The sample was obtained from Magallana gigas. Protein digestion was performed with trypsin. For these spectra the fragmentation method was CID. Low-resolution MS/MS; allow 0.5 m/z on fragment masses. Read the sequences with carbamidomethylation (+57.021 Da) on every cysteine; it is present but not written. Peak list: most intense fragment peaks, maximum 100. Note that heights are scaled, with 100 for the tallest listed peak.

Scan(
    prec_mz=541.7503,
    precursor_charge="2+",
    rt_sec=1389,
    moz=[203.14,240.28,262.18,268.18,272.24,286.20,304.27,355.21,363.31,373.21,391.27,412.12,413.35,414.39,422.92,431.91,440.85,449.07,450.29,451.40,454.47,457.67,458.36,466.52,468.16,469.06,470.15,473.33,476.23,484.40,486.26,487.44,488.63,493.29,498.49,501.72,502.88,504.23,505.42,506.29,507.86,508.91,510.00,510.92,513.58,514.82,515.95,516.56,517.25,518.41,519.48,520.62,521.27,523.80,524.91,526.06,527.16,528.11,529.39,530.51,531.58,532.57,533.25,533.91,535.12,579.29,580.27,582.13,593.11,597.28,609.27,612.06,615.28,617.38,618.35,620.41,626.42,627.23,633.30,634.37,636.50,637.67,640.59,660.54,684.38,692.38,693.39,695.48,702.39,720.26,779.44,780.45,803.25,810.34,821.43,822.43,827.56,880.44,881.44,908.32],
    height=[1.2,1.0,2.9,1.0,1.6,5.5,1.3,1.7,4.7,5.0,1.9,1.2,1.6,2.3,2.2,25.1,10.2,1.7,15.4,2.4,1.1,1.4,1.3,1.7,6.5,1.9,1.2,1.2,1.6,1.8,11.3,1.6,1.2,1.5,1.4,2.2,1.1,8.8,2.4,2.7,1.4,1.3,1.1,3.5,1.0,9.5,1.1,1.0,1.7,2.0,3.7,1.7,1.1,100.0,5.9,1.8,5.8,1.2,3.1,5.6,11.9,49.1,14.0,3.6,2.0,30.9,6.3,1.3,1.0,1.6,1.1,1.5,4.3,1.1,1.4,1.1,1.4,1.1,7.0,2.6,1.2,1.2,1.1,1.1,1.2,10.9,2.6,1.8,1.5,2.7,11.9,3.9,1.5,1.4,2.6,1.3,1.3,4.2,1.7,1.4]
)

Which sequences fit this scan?
DSTSLESTSR (99%)

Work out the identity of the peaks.
262.18 → y2
286.20 → b3-H2O
363.31 → y3
373.21 → b4-H2O
431.91 → y8-H2O²⁺
440.85 → y8²⁺
450.29 → y4
451.40 → y4 M+1
486.26 → b5-H2O
487.44 → b5-H2O M+1
504.23 → b5
505.42 → b5 M+1
532.57 → p-H2O²⁺
579.29 → y5
580.27 → y5 M+1
615.28 → b6-H2O
633.30 → b6
634.37 → b6 M+1
692.38 → y6
693.39 → y6 M+1
720.26 → b7
779.44 → y7
780.45 → y7 M+1
821.43 → b8
822.43 → b8 M+1

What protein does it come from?
Uncharacterized protein (A0A8W8JZU8), residues 282 to 291 (other genes whose proteins hold it: 2).

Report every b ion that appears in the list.
b5, b6, b7 and b8.

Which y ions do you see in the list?
y2, y3, y4, y5, y6, y7 and y8.